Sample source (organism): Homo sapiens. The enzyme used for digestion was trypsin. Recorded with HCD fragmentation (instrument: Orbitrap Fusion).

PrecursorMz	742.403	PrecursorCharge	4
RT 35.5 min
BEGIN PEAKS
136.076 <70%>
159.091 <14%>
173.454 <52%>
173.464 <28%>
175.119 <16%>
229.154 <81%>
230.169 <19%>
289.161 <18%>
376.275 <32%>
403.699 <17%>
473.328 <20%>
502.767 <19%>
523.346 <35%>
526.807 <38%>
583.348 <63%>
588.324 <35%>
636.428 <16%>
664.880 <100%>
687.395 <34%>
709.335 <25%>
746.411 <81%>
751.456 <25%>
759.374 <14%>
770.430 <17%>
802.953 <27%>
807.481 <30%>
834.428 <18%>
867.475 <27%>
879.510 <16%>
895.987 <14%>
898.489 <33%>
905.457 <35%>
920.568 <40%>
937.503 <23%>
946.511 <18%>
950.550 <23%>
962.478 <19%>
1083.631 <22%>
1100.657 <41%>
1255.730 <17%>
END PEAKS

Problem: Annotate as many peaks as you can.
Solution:
664.88	b9++
746.41	b10++
229.15	b2++
136.08	Y immonium
583.35	b8++
526.81	b7++
588.32	y4
687.40	y5
898.49	y7-CH4SO
802.95	b11++
867.48	b12++
937.50	b14-H2O++
230.17	tag ion
962.48	y7
946.51	b14++
289.16	y2
834.43	y6
770.43	y6-CH4SO
175.12	y1
159.09	W immonium
895.99	b13++

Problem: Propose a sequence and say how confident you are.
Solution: [TMT6plex]-RAEQLPQIYYIEGTLQM[Oxidation]VWINR
Conf.: 0.99

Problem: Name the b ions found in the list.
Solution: b2, b7, b8, b9, b10, b11, b12, b13 and b14.

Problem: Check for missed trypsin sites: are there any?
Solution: Number missed: 1, directly after R1.

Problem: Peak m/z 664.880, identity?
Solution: The signal at m/z 664.880 corresponds to b9++, namely the first 9 residues (RAEQLPQIY), charge 2+.

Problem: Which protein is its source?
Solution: Zona pellucida-binding protein 1 (ZPBP, Q9BS86), residues 280 to 301.